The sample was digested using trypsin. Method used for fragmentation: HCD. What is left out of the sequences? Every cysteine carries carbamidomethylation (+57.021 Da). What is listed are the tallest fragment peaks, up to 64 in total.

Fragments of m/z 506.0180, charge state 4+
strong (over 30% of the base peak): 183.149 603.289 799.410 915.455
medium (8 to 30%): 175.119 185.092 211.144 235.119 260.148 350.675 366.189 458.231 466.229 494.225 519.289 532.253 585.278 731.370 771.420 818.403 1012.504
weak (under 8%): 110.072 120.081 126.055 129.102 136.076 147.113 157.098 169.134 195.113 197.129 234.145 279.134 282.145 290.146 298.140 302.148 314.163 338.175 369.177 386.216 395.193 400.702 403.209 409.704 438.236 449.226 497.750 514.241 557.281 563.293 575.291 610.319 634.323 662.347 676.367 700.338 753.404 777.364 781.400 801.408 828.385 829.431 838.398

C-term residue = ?
The residue is arginine (R).

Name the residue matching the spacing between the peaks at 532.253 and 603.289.
The two peaks differ by 71.036; this matches alanine (A), residue mass 71.037.

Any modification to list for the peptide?
The answer is no.

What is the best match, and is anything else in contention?
HPPAEAPVPIPPSPDTKDR
Certainty: 0.99

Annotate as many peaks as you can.
110.072 [imm(H)], 157.098 [int. PS-CO], 169.134 [int. PV-CO], 175.119 [y1], 183.149 [int. PI-CO], 185.092 [int. PS], 195.113 [int. PP], 197.129 [int. PV], 211.144 [int. PI], 235.119 [b2], 260.148 [y4++], 282.145 [int. PPS], 290.146 [y2], 298.140 [int. PAE], 302.148 [b6++], 314.163 [b3-H2O], 338.175 [y9+++], 350.675 [b7++], 366.189 [y6++], 369.177 [int. PAEA], 395.193 [int. PPAE], 400.702 [y7-H2O++], 403.209 [b4], 409.704 [y7++], 449.226 [y8-H2O++], 458.231 [y8++], 466.229 [int. PPAEA], 494.225 [int. PPSPD], 497.750 [y9-H2O++], 514.241 [b5-H2O], 519.289 [y4], 532.253 [b5], 575.291 [a6], 585.278 [b6-H2O], 603.289 [b6], 700.338 [b7], 731.370 [y6], 771.420 [a8], 781.400 [b8-H2O], 799.410 [b8], 801.408 [y15-NH3++], 818.403 [y7], 915.455 [y8], 1012.504 [y9]